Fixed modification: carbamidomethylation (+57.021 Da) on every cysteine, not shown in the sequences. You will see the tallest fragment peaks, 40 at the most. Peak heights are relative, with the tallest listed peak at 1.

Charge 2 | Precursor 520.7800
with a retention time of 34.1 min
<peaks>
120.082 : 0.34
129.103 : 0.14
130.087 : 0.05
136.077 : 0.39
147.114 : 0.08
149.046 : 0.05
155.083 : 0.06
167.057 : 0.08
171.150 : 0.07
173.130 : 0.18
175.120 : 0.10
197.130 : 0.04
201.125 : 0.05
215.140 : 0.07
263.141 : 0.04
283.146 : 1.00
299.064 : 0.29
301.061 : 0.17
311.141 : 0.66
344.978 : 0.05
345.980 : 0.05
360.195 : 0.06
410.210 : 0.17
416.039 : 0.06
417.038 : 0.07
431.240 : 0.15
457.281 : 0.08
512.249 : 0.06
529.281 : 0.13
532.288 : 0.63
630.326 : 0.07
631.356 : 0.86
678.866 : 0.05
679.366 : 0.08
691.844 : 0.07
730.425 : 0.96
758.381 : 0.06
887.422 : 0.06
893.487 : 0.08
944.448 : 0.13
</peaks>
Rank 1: FYVVTAANR
Probability correct: 0.90
Next best: none
Formula: C48H73N13O13
Precursor error: +0.4 ppm
Intensity explained: 72%
Backbone bonds with an ion: 6 of 8
Protein: Myosin light chain kinase 3 (MYLK3, Q32MK0)
Species: Homo sapiens
Stretches of unproven order: A6-N8
Ions assigned: imm(F) (120.082), imm(Y) (136.077), int(VT-CO) (173.130), y1 (175.120), int(VT) (201.125), int(YV) (263.141), a2 (283.146), b2 (311.141), b3 (410.210), y4 (431.240), y5 (532.288), y6 (631.356), y7 (730.425), y8 (893.487)

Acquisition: The sample comes from Homo sapiens. Dissociation method: HCD.